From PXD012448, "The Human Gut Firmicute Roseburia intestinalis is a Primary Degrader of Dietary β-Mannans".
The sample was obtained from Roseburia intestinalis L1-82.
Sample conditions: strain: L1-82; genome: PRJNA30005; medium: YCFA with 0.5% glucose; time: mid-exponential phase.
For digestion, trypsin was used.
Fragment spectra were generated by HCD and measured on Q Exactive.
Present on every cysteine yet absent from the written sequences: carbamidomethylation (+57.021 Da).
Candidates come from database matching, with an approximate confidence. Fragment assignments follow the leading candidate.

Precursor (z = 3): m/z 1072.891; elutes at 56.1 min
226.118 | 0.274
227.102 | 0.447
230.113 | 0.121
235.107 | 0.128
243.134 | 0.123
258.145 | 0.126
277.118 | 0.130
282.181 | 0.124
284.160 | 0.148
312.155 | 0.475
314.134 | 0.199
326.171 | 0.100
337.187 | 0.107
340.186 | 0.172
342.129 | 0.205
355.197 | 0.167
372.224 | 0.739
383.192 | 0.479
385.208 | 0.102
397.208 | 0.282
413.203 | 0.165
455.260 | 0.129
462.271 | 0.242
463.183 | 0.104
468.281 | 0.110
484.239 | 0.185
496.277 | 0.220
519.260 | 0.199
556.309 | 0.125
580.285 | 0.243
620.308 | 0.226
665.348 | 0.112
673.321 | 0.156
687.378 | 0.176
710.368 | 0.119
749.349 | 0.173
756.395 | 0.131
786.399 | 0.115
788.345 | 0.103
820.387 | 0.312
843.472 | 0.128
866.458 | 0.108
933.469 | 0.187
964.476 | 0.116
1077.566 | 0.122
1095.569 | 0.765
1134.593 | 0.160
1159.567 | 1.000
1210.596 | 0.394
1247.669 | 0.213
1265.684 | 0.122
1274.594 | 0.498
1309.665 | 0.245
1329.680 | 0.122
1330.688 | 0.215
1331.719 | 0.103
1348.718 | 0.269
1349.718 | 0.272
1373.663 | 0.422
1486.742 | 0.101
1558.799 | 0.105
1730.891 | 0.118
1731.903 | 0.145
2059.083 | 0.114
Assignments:
372.224  y3 +PQK
519.260  y4 +M[+15.9949]
620.308  y5 +T
749.349  y6 +E
820.387  y7 +A
933.469  y8 +L
1159.567  y10 +PE
580.285  y10^2
1274.594  y11 +D
1373.663  y12 +V
1486.742  y13 +I
462.271  b4
1134.593  b10
1247.669  b11 +I
1348.718  b12 +T
1730.891  b16
258.145  y2-17
355.197  y3-17
455.260  y4-64
556.309  y5-64
1095.569  y10-64
1210.596  y11-64
1309.665  y12-64
282.181  b3-17
226.118  internal-PQ
227.102  internal-PE
243.134  internal-EI
277.118  internal-FE
312.155  internal-PDV
314.134  internal-TPD
340.186  internal-PEL
342.129  internal-DPE
383.192  internal-PDVA
397.208  internal-PIAD
413.203  internal-TPDV
463.183  internal-ADFE
496.277  internal-PDVAI
673.321  internal-PIADFE
1349.718  b12 13C
1731.903  b16 13C
Potential peptides:
#1 GIKYPIADFEITPDVAIVDPELAETM[+15.9949]PQK	near certain, 99%
Modifications: oxidation on M26; Chemical formula: C146H230N32O47S; Calculated monoisotopic mass: 3215.6312 Da; Backbone bonds with an ion: 14 of 28; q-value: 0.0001; Protein match: Alcohol dehydrogenase, iron-dependent (adhE, C7GES6); Precursor neutral mass: 3215.651 Da